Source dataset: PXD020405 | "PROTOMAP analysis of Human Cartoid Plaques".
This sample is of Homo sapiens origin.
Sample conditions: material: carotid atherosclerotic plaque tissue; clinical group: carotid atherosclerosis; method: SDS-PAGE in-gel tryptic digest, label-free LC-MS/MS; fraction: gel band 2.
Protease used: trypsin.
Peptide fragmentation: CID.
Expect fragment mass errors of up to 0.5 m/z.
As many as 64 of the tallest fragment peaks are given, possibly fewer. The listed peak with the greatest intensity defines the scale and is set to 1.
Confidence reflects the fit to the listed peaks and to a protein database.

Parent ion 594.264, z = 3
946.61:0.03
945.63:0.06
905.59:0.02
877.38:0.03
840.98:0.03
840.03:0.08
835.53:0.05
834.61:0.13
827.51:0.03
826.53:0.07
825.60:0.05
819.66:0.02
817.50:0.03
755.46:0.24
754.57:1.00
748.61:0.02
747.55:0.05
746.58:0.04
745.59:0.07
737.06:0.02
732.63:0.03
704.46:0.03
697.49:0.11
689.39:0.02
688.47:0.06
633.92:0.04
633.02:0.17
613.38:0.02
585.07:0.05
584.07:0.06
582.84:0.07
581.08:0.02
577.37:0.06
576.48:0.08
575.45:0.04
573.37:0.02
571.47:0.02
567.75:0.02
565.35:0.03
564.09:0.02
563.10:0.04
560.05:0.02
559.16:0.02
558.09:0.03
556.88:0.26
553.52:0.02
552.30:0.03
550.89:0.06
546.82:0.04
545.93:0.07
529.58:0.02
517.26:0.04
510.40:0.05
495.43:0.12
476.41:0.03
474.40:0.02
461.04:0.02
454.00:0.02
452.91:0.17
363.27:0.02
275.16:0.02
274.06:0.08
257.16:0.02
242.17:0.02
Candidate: LC(cam)NEC(pam)ADGSFHLSTR (confidence 0.70)
Observed mass: 1779.770 Da
Ion assignments: b2+ 274.06; y3+ 363.27; y8++ 452.91; y4+ 476.41; y9++ 510.40; b4+ 517.26; y10++ 545.93; y14+++ 556.88; y5+ 613.38; y11++ 633.02; y12++ 697.49; y13++ 754.57; y14++ 834.61; b7+ 877.38